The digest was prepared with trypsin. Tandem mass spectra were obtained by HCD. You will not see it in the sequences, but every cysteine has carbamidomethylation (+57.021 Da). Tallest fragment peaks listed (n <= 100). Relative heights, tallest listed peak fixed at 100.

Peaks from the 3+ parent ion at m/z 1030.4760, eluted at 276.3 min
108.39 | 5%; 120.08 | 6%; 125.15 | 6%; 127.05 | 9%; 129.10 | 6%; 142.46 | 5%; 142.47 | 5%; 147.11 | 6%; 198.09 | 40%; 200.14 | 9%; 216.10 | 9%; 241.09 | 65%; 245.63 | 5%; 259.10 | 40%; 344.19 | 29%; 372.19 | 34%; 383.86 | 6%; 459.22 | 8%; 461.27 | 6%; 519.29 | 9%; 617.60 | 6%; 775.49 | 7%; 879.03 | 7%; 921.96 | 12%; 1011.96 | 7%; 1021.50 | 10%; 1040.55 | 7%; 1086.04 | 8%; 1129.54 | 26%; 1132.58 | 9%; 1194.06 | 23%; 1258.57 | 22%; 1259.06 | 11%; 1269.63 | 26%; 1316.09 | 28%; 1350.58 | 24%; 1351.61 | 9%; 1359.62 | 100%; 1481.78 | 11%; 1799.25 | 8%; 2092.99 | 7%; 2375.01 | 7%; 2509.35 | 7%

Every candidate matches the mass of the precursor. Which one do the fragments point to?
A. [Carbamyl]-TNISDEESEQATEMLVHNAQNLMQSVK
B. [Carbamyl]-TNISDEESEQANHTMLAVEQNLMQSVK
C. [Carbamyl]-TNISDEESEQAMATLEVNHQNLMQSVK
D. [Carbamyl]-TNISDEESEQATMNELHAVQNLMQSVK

A fits best. The b and y ion matches total 16 for A, 13 for B, 13 for C and 13 for D.

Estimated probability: 0.99
Peak identities:
m/z 147.11: y(1)+ +K
m/z 461.27: y(4)+ +QSV
m/z 1132.58: y(10)+
m/z 1269.63: y(11)+ +H
m/z 1481.78: y(13)+ +LV
m/z 921.96: y(16)++ +TEM
m/z 1021.50: y(18)++ +QA
m/z 1086.04: y(19)++ +E
m/z 1129.54: y(20)++ +S
m/z 1194.06: y(21)++ +E
m/z 1258.57: y(22)++ +E
m/z 1316.09: y(23)++ +D
m/z 1359.62: y(24)++ +S
m/z 259.10: b(2)+ +[Carbamyl]-TN
m/z 372.19: b(3)+ +I
m/z 459.22: b(4)+ +S
m/z 129.10: y(1)-H2O+
m/z 1350.58: y(24)-H2O++
m/z 241.09: b(2)-H2O+
m/z 344.19: a(3)+
m/z 198.09: internal QS-H2O
m/z 216.10: internal QS